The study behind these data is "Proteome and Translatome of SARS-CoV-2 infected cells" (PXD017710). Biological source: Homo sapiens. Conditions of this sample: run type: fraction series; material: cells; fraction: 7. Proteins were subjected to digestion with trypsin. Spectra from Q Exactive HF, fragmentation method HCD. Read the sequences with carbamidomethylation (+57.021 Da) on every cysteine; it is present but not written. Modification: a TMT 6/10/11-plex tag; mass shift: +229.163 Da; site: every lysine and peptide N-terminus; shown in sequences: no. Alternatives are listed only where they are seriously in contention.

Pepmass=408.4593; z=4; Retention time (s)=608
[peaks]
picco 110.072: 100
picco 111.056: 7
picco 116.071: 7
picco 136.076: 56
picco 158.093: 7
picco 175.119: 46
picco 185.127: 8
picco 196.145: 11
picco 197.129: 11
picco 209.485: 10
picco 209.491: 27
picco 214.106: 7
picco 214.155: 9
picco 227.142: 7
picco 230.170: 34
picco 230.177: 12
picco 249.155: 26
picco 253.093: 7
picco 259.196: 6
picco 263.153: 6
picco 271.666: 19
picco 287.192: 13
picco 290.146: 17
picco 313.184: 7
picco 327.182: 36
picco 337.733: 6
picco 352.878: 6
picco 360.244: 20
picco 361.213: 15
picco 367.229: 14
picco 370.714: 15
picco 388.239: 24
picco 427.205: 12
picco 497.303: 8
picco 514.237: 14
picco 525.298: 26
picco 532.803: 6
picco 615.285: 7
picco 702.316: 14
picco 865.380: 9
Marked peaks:
  175.119 y1
  290.146 y2
  427.205 y3
  214.106 y3²⁺
  514.237 y4
  615.285 y5
  702.316 y6
  865.380 y7
  287.192 b1
  388.239 b2
  525.298 b3
  263.153 b3²⁺
  327.182 b4²⁺
  158.093 y1-NH3
  259.196 a1
  360.244 a2
  497.303 a3
  253.093 internal-HD
  110.072 imm(H)
  136.076 imm(Y)
  230.170 intact tag
Best hit: GTHQLYSTSHDR
Reliability: 0.99
Modifications: only the fixed ones
Elemental formula: C66[13C]4H108N21[15N]O23
Calculated monoisotopic mass: 1629.8062 Da
Precursor error: +1.1 ppm
Intensity explained: 68%
Bonds covered: 11 of 11
Source protein: U3 small nucleolar RNA-interacting protein 2 (RRP9, O43818)
Position in protein: 252-263
Order not fixed by the main ion series: none